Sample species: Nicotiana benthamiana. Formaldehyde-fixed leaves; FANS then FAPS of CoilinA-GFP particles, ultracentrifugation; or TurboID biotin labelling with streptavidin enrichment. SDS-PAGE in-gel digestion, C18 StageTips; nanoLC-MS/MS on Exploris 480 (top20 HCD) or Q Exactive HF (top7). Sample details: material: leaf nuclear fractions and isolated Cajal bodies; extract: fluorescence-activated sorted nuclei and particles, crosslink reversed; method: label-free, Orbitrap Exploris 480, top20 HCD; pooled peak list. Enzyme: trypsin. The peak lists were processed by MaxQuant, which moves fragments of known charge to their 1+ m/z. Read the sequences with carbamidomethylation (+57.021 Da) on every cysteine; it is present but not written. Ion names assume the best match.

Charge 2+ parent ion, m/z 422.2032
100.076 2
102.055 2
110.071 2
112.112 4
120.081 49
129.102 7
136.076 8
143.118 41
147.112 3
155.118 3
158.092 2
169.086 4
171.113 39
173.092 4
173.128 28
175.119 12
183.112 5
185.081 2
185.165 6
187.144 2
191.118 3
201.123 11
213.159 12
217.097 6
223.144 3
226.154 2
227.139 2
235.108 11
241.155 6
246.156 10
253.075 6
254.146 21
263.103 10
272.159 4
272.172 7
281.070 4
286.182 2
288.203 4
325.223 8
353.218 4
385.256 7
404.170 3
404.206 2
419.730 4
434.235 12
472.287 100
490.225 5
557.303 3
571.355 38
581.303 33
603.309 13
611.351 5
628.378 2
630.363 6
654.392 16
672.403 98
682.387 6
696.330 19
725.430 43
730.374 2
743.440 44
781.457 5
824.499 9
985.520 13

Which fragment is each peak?
175.119,y1
434.235,y4
581.303,y5
696.330,y6
263.103,b2
158.092,y1-NH3
235.108,a2
120.081,F immonium

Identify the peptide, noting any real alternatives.
1. FDFASTR	90%

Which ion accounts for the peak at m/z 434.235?
m/z 434.235: y4, the last 4 residues (ASTR), charge 1+.